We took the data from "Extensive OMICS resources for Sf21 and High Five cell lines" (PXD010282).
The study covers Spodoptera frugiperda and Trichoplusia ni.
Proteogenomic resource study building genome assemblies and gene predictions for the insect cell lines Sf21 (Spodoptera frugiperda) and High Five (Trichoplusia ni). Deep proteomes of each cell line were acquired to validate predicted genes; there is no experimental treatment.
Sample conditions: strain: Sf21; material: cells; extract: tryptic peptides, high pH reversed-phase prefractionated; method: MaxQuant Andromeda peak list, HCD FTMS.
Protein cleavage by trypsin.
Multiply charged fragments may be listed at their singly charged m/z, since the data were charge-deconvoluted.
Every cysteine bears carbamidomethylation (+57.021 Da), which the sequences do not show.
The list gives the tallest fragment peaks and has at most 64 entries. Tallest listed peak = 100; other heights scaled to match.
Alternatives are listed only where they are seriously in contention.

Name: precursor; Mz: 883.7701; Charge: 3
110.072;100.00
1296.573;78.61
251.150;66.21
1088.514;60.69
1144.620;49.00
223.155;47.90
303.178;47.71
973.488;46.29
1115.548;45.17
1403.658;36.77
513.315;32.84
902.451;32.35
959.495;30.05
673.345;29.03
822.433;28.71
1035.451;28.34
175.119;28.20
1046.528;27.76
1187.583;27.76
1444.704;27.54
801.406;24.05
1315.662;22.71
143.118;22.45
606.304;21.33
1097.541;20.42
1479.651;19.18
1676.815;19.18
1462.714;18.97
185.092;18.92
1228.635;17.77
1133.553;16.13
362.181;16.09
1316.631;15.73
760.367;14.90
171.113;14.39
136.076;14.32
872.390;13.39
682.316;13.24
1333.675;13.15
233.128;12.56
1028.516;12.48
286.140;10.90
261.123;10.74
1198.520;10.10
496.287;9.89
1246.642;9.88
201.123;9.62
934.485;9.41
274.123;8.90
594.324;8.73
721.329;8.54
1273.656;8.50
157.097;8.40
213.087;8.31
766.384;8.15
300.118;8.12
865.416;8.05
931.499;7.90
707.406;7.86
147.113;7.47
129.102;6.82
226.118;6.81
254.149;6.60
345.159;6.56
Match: HLETLLDHSSLSEVDATQCPQLR 99%
Modifications: only the fixed ones; Chemical formula: C111H181N33O40S; Error: +0.8 ppm; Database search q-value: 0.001; Source protein: Nuclear pore complex protein Nup98-Nup96 (LOC118280944, A0A9R0F2A6); Organism: Spodoptera frugiperda; Stretches of unproven order: H1-L2, E3-L5, P20-L22
Identified fragments: imm(H) (110.07); y1+ (175.12); int. SL (201.12); a2+ (223.16); int. PQ (226.12); b2+ (251.15); int. VDA (286.14); b3-H2O+ (362.18); y4-NH3+ (496.29); y4+ (513.32); b5+ (594.32); y5+ (673.35); b6+ (707.41); y6+ (801.41); b7+ (822.43); b16-H2O++ (865.42); y7+ (902.45); a8+ (931.50); b8+ (959.50); y8+ (973.49); b9-H2O+ (1028.52); b9+ (1046.53); y9+ (1088.51); b10-H2O+ (1115.55); b10+ (1133.55); y10+ (1187.58); b11-H2O+ (1228.64); b11+ (1246.64); b12-H2O+ (1315.66); y11+ (1316.63); b12+ (1333.68); y12+ (1403.66); b13-H2O+ (1444.70); b13+ (1462.71); b15+ (1676.82)